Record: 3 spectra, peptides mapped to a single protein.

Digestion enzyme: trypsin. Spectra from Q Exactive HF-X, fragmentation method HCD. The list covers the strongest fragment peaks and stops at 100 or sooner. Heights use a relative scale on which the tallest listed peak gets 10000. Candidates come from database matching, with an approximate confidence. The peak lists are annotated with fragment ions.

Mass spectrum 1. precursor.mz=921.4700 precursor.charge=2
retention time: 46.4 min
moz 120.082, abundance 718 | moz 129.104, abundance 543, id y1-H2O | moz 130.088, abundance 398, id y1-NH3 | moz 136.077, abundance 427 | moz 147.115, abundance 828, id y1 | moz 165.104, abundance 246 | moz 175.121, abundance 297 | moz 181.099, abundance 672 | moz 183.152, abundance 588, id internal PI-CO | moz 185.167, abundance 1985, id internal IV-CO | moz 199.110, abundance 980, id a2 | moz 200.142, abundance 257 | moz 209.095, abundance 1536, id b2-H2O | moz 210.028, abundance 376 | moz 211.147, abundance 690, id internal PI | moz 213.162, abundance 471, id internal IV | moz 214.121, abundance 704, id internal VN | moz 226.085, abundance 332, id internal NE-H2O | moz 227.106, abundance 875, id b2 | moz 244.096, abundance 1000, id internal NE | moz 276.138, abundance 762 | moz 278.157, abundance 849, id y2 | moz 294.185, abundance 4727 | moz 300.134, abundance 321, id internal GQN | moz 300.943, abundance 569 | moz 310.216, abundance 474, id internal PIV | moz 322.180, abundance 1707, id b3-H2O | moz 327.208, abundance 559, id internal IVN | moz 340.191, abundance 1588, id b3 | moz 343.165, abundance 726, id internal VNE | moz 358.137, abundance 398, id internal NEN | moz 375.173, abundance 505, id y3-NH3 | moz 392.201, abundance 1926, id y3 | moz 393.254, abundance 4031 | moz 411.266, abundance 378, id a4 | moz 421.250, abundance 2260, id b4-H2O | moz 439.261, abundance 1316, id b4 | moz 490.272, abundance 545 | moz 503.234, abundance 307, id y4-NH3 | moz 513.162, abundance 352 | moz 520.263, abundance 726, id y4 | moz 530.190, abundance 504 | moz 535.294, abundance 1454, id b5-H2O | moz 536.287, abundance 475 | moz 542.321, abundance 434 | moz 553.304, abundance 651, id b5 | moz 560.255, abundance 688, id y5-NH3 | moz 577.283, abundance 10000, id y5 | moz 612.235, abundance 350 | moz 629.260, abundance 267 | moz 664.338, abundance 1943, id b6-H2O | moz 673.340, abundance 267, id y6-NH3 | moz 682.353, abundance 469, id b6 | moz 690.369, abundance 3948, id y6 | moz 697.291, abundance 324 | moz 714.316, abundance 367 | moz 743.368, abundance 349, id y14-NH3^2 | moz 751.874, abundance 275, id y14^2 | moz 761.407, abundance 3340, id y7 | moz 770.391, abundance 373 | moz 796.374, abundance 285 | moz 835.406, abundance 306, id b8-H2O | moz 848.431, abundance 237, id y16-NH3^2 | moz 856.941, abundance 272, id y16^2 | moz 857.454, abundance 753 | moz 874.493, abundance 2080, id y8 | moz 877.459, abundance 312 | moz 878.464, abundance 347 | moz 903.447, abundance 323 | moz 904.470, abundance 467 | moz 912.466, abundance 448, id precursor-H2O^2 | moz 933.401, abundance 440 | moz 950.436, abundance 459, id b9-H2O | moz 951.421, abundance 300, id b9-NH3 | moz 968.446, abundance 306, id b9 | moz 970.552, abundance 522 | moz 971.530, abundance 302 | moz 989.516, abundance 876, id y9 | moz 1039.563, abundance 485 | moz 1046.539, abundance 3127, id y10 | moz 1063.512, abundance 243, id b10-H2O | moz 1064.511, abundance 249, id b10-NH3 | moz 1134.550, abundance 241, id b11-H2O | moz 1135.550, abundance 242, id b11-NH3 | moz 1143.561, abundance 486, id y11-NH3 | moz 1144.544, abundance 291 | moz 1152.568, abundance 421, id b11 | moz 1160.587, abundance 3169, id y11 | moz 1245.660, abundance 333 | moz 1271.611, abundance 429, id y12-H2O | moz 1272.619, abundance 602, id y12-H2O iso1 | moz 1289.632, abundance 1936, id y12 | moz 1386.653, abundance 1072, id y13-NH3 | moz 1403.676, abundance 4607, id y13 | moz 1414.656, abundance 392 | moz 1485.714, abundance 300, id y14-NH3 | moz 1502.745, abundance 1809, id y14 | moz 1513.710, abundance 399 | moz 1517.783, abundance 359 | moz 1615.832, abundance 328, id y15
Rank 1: EPIVNENGDLAIGQNMK, confident, 99%

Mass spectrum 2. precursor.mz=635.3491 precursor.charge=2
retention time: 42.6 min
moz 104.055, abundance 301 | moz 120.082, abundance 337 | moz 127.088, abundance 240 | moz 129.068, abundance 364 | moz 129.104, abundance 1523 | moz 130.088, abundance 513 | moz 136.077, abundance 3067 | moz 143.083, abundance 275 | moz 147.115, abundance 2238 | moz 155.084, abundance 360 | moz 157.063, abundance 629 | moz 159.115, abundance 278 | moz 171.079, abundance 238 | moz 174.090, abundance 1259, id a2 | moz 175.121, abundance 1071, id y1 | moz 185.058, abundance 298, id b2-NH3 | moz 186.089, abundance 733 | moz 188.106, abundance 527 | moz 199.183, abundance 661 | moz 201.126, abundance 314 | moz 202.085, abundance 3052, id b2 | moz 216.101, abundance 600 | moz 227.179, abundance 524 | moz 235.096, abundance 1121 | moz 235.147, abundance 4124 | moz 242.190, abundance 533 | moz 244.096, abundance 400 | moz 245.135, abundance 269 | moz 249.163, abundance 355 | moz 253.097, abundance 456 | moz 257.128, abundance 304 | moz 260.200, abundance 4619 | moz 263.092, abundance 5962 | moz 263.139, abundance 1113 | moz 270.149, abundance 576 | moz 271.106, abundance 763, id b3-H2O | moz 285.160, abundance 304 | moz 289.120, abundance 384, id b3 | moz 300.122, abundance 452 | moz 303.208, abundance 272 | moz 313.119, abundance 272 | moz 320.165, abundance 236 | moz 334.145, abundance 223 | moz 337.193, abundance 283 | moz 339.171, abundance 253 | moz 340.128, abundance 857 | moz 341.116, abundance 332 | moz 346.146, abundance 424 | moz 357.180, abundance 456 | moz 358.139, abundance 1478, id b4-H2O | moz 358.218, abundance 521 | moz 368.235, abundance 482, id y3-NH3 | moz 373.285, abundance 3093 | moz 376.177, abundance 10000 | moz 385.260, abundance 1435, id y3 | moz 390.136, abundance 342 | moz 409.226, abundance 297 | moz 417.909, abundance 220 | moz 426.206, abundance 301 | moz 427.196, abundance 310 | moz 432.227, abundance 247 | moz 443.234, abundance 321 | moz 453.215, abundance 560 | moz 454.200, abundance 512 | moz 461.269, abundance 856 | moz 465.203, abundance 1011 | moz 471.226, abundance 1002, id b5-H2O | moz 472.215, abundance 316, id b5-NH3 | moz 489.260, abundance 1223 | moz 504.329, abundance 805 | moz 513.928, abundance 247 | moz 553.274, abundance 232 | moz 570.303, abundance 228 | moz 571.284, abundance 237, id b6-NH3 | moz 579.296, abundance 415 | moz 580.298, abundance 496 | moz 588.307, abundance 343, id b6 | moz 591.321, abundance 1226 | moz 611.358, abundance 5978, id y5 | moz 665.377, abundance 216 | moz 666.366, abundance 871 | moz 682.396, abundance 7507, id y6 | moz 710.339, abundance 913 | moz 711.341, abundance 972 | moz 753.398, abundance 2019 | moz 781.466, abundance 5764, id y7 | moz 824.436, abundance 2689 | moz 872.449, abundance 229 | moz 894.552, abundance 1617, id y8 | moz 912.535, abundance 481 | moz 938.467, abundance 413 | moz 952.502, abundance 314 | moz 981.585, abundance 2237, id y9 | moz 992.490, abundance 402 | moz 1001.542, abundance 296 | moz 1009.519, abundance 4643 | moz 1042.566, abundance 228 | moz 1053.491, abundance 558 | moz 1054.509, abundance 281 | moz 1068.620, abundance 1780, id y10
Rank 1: NSSSLVAPEPLR, confident, 99%

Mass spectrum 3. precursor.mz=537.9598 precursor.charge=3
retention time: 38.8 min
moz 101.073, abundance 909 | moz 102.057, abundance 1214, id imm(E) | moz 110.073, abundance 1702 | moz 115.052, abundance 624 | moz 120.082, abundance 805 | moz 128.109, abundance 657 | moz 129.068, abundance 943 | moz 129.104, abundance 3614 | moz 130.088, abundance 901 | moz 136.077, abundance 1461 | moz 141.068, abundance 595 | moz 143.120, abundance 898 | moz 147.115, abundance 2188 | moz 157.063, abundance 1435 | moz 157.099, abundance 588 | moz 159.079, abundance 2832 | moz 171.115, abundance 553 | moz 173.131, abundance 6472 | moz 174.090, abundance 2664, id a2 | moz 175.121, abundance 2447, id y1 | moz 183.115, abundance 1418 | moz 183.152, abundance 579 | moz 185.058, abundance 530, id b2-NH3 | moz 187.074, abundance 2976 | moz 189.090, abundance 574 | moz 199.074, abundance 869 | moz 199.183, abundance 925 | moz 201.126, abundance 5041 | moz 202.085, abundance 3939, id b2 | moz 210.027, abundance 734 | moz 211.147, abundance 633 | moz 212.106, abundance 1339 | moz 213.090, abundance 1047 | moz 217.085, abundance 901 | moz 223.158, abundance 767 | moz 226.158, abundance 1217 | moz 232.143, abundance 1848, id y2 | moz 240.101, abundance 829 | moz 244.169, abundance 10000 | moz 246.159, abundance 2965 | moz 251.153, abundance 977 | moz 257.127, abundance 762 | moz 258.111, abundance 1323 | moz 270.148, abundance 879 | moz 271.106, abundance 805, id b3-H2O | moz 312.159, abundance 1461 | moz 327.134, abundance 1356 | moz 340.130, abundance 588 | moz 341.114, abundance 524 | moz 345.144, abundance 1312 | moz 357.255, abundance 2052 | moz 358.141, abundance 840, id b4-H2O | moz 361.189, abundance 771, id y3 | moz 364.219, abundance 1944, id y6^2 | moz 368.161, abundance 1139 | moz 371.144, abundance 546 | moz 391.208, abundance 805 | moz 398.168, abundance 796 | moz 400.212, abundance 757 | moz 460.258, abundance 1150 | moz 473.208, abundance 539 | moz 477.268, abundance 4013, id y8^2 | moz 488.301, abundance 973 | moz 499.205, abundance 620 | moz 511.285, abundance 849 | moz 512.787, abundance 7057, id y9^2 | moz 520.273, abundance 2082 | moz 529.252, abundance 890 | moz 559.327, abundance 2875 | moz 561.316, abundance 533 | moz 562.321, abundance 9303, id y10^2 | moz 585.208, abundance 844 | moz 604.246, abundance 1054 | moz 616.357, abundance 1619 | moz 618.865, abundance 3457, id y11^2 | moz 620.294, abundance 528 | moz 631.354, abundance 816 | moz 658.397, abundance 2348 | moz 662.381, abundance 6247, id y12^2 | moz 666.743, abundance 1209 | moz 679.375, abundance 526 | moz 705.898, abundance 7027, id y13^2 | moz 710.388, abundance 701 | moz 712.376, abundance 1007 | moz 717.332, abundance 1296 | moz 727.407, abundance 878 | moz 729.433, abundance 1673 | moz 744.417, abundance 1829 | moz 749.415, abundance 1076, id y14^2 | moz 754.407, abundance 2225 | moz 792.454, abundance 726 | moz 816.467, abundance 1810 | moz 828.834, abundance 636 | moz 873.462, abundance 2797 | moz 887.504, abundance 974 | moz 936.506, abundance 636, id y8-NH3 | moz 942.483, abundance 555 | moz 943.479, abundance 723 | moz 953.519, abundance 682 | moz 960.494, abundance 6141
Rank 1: NSSSLVAPEPLREGR, confident, 99%

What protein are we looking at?
Dihydrolipoamide acetyltransferase component of pyruvate dehydrogenase complex (KII88_07210, A0AB35G0A4, Leuconostoc gelidum).

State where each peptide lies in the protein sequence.
NSSSLVAPEPLR (184-195), NSSSLVAPEPLREGR (184-198), EPIVNENGDLAIGQNMK (375-391).

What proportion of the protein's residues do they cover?
Sequence coverage: 32/427 residues, 7%.